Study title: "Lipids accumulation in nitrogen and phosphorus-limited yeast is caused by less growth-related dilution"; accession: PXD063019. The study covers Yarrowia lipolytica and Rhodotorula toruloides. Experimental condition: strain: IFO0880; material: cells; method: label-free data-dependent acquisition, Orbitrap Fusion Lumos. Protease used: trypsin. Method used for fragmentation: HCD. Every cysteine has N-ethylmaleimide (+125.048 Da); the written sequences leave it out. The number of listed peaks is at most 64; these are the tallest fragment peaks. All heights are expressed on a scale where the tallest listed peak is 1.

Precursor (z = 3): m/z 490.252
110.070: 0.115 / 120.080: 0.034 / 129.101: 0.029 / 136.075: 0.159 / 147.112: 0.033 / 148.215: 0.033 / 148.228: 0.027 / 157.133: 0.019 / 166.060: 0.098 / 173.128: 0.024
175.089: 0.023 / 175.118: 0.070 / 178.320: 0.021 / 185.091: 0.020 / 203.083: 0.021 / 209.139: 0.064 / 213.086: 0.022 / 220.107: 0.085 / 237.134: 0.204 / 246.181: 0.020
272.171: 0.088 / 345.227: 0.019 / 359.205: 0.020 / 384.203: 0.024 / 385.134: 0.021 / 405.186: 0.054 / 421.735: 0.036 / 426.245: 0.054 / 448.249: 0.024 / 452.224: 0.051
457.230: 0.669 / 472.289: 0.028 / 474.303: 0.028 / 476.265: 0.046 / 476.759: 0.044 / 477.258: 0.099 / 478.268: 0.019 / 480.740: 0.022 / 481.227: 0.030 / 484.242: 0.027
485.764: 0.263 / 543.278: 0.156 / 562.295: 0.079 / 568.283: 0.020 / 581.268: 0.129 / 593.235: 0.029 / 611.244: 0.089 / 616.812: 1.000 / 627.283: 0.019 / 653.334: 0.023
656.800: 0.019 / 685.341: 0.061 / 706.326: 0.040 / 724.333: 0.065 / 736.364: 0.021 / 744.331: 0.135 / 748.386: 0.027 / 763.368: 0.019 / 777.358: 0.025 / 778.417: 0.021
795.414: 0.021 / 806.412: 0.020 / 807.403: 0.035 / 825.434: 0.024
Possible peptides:
#1 VHFDQPYRPPGR | 99%
PTMs: none; Molecular formula: C67H97N21O17; Theoretical neutral mass: 1467.7371 Da; Explained intensity: 63%; Backbone bonds with an ion: 8 of 11
Assigned peaks:
110.07	immonium H
120.08	immonium F
136.08	immonium Y
175.12	y1
209.14	a2
237.13	b2
384.20	b3
421.74	y7 2+
426.25	y4
457.23	y11 3+
485.76	y8 2+
543.28	y9 2+
616.81	y10 2+
627.28	b5
685.34	y11 2+
706.33	b6-H2O
724.33	b6
825.43	y7-NH3